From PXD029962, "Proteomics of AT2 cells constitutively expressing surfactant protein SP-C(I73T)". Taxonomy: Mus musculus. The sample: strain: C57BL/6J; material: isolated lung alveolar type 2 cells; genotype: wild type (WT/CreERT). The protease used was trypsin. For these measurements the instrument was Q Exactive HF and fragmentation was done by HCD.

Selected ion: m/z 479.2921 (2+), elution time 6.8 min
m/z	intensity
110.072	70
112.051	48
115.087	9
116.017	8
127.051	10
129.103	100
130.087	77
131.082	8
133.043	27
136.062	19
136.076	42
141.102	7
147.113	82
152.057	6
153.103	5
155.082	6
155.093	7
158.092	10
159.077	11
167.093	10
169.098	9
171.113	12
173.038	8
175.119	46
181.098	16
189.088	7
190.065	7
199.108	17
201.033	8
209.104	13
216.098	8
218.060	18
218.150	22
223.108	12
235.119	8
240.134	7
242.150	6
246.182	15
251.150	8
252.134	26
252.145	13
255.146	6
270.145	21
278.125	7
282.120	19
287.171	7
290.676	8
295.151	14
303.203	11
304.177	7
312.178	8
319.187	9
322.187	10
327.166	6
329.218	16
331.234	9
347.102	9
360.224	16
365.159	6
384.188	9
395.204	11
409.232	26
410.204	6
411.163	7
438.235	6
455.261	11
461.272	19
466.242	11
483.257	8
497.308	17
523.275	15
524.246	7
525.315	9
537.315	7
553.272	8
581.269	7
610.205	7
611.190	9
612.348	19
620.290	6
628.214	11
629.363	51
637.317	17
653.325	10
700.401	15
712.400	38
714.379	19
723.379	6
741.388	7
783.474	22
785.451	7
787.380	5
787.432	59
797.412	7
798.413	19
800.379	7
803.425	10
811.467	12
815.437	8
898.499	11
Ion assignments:
m/z 147.113: y1
m/z 246.182: y2
m/z 461.272: y4
m/z 629.363: y6
m/z 329.218: b3
m/z 497.308: b5
m/z 712.400: b7
m/z 811.467: b8
m/z 129.103: y1-H2O
m/z 130.087: y1-NH3
m/z 783.474: a8
m/z 384.188: internal PASQ
m/z 483.257: internal PASQV
Candidate: LSKPASQVK (tentative, 40%); alternatively LSPKASQVK (speculative, 35%)
Neutral mass: 956.570 Da